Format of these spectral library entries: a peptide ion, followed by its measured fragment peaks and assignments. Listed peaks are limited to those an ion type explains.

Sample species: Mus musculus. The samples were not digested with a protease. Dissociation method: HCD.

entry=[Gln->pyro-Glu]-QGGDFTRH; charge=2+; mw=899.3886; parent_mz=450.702
# peak_mz I assignment
110.072 0.483 immonium H
112.087 0.051 immonium R-17
120.081 0.513 immonium F
141.066 0.043 a2
145.061 0.233 internal GD-28
156.077 1.000 y1
169.061 0.181 b2
173.056 0.052 internal GD
198.088 0.063 a3
258.156 0.062 internal TR
271.646 0.049 y4-18^2
280.651 0.440 y4^2
312.178 0.249 y2
313.115 0.042 a4
338.164 0.088 y5^2
341.109 0.345 b4
357.670 0.041 y6-18^2
366.675 0.098 y6^2
395.186 0.059 y7^2
396.199 0.046 y3-17
405.225 0.073 internal FTR
413.226 0.545 y3
441.697 0.183 p-18^2
560.295 0.304 y4
589.226 0.036 b6
675.321 0.045 y5
717.332 0.072 a7
727.316 0.049 b7-18
745.327 0.288 b7
Confidence: 99%

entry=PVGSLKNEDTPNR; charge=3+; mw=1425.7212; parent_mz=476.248
# peak_mz I assignment
102.055 0.073 immonium E
169.134 1.000 a2
175.119 0.138 y1
197.129 0.327 b2
226.119 0.071 internal VGS-18
244.130 0.069 internal VGS
254.150 0.075 b3
386.215 0.255 y3
487.239 0.117 y8^2
487.263 0.354 y4
602.290 0.206 y5
606.803 0.078 y11-18^2
607.294 0.103 y11-17^2
615.808 0.500 y11^2
665.342 0.323 y12^2
731.332 0.167 y6
845.374 0.324 y7
973.471 0.105 y8
Confidence: 99%